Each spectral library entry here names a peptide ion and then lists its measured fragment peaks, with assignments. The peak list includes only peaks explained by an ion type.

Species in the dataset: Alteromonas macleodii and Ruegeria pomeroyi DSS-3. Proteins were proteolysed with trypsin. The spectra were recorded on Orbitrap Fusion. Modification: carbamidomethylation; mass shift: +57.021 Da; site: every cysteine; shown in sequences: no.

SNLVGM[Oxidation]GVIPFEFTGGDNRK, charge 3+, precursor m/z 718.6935
185.0557	9.6 b2-NH3
202.0817	100.0 b2
262.0849	9.6 internal GM[Oxidation]G
287.1710	5.9 a3
297.1548	7.9 b3-H2O
304.1327	8.6 internal VGM[Oxidation]
315.1659	47.7 b3
361.1520	19.8 internal VGM[Oxidation]G
374.1678	8.1 internal PFE
417.2559	20.9 y3
634.3041	27.5 y11++
646.3264	16.0 y6
690.8523	9.8 y12++
747.3753	11.8 y7
894.4385	12.6 y8
1023.4796	10.2 y9
1170.5574	6.8 y10
1250.5913	6.9 y11-NH3
1267.6035	77.3 y11
1380.7032	11.4 y12
Match probability: 99%

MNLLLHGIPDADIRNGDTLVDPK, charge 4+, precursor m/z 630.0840
226.1546	15.0 y2-H2O
229.0638	4.0 b2-NH3
244.1652	100.0 y2
246.0901	14.4 b2
308.1712	10.5 internal LHG
341.2173	7.2 internal NLL
359.1780	4.1 b3
399.1483	5.0 internal PDAD
421.2536	4.9 internal LLHG
472.2611	2.7 b4
614.3358	7.9 y11++
672.3812	3.0 y6
702.3798	3.1 b13++
751.4258	1.9 a7
762.3999	2.7 b7-NH3
779.4239	7.1 b7
787.4100	2.3 y7
813.4081	7.0 y15++
813.9081	7.8 y15++ isotope
875.4736	3.3 b8-NH3
892.5016	4.1 b8
898.4625	3.4 y17++
965.4869	2.1 b18-NH3++
966.9892	3.0 y18++
972.5325	2.5 b9-NH3
Match probability: 99%

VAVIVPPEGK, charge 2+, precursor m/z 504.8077
169.1334	4.3 internal VP-CO
171.1126	35.0 b2
185.1647	16.7 internal VI-CO
186.1236	1.1 y2-H2O
195.1126	1.6 internal PP
197.1283	3.8 internal VP
199.1075	1.1 internal PE-CO
204.1340	5.5 y2
213.1595	14.9 internal VI
227.1020	1.8 internal PE
264.1447	2.2 y5++
270.1808	22.2 b3
284.1246	1.6 internal PEG
284.1965	5.6 internal AVI
312.2275	2.6 internal VIV
315.1658	2.4 y3-H2O
324.1562	4.8 internal PPE
333.1802	2.2 y3
355.2699	4.0 a4
383.2646	6.0 b4
412.2195	1.9 y4-H2O
423.2249	1.4 internal VPPE
430.2294	15.7 y4
509.2717	9.1 y5-H2O
527.2818	100.0 y5
608.3399	1.8 y6-H2O
626.3494	22.1 y6
739.4343	6.8 y7
838.5037	3.8 y8
909.5378	1.4 y9
Match probability: 99%

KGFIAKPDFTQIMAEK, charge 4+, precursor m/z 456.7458
158.0923	11.4 b3-H2O++
169.0970	11.2 b2-NH3
186.1236	20.9 b2
258.1442	50.8 y2-H2O
276.1554	40.3 y2
316.1666	13.5 b3-NH3
333.1929	14.2 b3
347.1922	77.1 y3
418.2838	13.5 a4
429.2490	26.1 b8++
446.2754	29.3 b4
478.2323	100.0 y4
502.7830	12.6 b9++
517.3146	25.4 b5
544.2968	12.4 b10-H2O++
591.3171	33.7 y5
617.3340	9.0 b11++
645.4103	15.0 b6
702.3455	17.2 y6-NH3
719.3820	10.2 y6
Match probability: 90%